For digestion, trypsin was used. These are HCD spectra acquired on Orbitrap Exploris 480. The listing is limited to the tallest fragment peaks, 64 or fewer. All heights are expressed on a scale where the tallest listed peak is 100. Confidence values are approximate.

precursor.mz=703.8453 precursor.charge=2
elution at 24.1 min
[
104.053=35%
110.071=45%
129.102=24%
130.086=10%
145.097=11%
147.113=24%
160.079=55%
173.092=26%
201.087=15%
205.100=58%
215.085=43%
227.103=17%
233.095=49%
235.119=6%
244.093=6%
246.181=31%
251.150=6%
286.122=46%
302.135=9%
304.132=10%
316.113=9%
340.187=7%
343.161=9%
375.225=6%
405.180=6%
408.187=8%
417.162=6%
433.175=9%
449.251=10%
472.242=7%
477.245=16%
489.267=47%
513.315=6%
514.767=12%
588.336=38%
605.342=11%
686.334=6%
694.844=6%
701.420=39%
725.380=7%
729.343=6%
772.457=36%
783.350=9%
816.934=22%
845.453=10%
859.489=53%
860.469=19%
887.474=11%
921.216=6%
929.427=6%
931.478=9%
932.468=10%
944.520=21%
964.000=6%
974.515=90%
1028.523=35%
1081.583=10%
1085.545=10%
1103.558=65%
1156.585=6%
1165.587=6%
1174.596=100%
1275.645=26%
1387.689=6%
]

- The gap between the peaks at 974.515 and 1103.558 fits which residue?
  It works out to 129.043, which fits glutamate (E) (residue mass 129.043).

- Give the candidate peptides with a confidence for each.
  MTAEDSALVNEVK [99%]

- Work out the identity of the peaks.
  y11 = 1174.596, y9 = 974.515, y10 = 1103.558, a2 = 205.100, y8 = 859.489, b2 = 233.095, y4 = 489.267, b3-H2O = 286.122, b2-H2O = 215.085, y6 = 701.420, y5 = 588.336, y7 = 772.457, imm(M) = 104.053, y2 = 246.181, internal-TA = 173.092, y12 = 1275.645, y1-H2O = 129.102, y1 = 147.113, internal-AE = 201.087, internal-TA-CO = 145.097, b3 = 304.132, y10-H2O = 1085.545, y1-NH3 = 130.086, b4 = 433.175, internal-AED = 316.113, internal-VNE = 343.161, internal-TAE = 302.135, y4-NH3 = 472.242, y3 = 375.225, y11-H2O = 1156.585, internal-TAED = 417.162, a4 = 405.180, prec-H2O^2 = 694.844, internal-NE = 244.093

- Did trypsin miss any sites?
  No.

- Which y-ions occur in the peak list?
  y1, y2, y3, y4, y5, y6, y7, y8, y9, y10, y11 and y12.